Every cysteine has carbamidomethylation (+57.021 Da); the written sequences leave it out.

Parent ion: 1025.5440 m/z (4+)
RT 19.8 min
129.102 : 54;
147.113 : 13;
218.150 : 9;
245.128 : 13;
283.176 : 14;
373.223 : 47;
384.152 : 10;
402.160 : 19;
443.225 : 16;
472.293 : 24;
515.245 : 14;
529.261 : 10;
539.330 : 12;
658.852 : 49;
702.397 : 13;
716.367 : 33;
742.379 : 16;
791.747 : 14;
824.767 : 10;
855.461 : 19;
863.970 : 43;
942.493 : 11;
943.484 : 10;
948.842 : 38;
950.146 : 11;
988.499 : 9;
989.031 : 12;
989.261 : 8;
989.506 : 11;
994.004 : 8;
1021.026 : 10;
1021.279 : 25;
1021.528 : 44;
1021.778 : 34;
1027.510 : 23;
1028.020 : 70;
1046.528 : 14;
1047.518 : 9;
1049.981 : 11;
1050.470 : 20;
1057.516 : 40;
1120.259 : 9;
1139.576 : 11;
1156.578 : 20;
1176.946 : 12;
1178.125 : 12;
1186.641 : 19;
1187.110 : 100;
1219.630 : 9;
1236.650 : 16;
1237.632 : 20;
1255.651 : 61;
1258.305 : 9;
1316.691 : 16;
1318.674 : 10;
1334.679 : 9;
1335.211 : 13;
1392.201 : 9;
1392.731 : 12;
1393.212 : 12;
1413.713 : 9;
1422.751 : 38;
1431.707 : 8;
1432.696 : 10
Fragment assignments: y1-H2O+ (129.10); y1+ (147.11); y2+ (218.15); int. PF (245.13); int. PGK (283.18); int. PFK (373.22); b4+ (443.23); int. VPFK (472.29); b10++ (529.26); y12++ (658.85); y13++ (716.37); b7+ (742.38); y22+++ (791.75); y23+++ (824.77); b8+ (855.46); b16++ (863.97); b9+ (942.49); y26+++ (948.84); y18++ (988.50); prec-H2O++++ (1021.03); prec-NH3++++ (1021.28); prec-NH3++++ 13C (1021.53); prec-NH3++++ 13C2 (1021.78); b10+ (1057.52); b11-NH3+ (1139.58); b11+ (1156.58); y22-H2O++ (1178.13); y22++ (1187.11); y34+++ (1219.63); y23++ (1236.65); b12-H2O+ (1237.63); b12+ (1255.65); y12+ (1316.69); b13-H2O+ (1334.68); b26++ (1392.20); y13-H2O+ (1413.71); y26++ (1422.75); y13+ (1431.71)
Candidate: KAQDEGLLSDVVPFKVPGKDTVTKDN[Deamidated]GIRPSSLEQMAK
Conf.: 0.90
Modified residues: deamidation on N26
Precursor error: +3.9 ppm
Matched intensity: 71%
Cleavages seen: 14 of 37
Protein match: Trifunctional enzyme subunit beta, mitochondrial (HADHB, P55084)
Order not fixed by the main ion series: K1-D4, E5-L7, P13-K15, P17-D20, T21-D25, G27-M36

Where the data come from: The material is from Homo sapiens. The proteins had been digested by trypsin. Peptides were fragmented with HCD.